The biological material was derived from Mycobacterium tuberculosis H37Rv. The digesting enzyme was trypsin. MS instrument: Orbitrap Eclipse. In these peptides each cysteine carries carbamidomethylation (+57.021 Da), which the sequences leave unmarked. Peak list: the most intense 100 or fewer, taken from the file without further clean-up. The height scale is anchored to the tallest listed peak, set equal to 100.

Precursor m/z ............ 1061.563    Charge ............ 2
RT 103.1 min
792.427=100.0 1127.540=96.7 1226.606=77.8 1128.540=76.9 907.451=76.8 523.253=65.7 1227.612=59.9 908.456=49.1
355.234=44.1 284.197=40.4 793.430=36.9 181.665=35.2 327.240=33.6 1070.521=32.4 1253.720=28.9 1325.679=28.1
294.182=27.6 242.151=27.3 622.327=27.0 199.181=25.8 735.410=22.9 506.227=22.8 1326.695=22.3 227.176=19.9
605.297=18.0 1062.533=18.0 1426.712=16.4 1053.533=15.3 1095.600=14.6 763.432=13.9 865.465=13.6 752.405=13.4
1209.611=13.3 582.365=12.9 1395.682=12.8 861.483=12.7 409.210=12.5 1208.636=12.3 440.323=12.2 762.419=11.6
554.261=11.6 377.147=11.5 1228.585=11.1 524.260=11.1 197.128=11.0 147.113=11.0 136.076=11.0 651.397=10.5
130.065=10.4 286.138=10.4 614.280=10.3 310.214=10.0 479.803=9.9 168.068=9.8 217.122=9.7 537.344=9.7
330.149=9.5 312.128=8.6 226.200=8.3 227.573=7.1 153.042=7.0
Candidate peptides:
1) LLGALNNTVVGYN(+0.98)GLVNDFK | 0.99
Modified residues: deamidation on N13
Backbone bonds with an ion: 17 of 19
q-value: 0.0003
Species: Mycobacterium tuberculosis
Observed mass: 2121.111 Da
Residues whose order the peaks leave open: L5-N6
Labelled peaks:
147.113 → y1
294.182 → y2
409.210 → y3
523.253 → y4
622.327 → y5
735.410 → y6
792.427 → y7
907.451 → y8
1070.521 → y9
1127.540 → y10
1226.606 → y11
1325.679 → y12
1426.712 → y13
227.176 → b2
284.197 → b3
355.234 → b4
582.365 → b6
506.227 → y4-NH3
605.297 → y5-NH3
199.181 → a2
327.240 → a4
242.151 → LGA internal
286.138 → N(+0.98)GL internal
377.147 → NDF internal
136.076 → immonium Y
524.260 → y4 iso1
793.430 → y7 iso1
908.456 → y8 iso1
1128.540 → y10 iso1
1227.612 → y11 iso1